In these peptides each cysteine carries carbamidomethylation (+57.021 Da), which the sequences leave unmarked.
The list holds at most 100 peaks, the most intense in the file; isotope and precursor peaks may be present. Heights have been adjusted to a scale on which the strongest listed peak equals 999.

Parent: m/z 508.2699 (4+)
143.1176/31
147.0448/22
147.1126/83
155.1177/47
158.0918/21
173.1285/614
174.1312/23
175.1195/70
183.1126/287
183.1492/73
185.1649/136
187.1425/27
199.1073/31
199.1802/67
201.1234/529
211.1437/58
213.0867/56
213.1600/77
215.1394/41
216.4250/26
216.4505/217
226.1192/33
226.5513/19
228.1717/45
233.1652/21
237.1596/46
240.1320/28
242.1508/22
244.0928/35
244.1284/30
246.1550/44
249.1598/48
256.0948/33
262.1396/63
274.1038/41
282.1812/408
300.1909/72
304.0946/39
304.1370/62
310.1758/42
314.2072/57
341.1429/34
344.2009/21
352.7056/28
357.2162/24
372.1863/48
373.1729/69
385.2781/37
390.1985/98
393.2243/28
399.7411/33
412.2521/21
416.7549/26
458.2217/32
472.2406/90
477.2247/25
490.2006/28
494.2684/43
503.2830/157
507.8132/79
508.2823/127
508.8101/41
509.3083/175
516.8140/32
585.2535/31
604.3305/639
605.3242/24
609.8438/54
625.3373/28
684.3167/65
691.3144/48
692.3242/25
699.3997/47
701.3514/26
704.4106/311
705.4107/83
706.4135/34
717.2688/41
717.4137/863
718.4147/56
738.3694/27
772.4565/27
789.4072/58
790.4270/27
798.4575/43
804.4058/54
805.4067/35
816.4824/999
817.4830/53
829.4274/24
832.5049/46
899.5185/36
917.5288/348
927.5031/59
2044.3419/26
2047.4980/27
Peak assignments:
* 704.4106 = y6
* 472.2406 = b4
* 705.4107 = y6 isotope
* 175.1195 = y1
* 684.3167 = b6
* 211.1437 = b2-NH3
* 609.8438 = y11 2+
* 832.5049 = y7
* 228.1717 = b2
* 246.1550 = y2
* 494.2684 = y4
* 706.4135 = y6 2nd isotope
* 516.8140 = y9 2+
* 393.2243 = y3
* 352.7056 = y6 2+
* 416.7549 = y7 2+
* 357.2162 = b3
* 344.2009 = y6-NH3 2+
* 158.0918 = y1-NH3
Possible identities:
1) VKEDPDQGESIKPLTFAR (confidence 90%)
Modifications: none
Calculated mass: 2029.0480 Da
Bond coverage: 12 of 17
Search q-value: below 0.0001
Protein: Glycosyltransferase 8 domain-containing protein 1 (GLT8D1, Q5E9E7)
Residues: 137-154
Taxon: Bos taurus

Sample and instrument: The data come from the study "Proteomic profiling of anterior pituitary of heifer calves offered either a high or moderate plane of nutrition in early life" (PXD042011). Material from Bos taurus was analysed. The sample: material: anterior pituitary; treatment: high plane of nutrition; time: 21 weeks of age. The digest was prepared with trypsin. Instrument used: Q Exactive HF. Fragmentation used: HCD.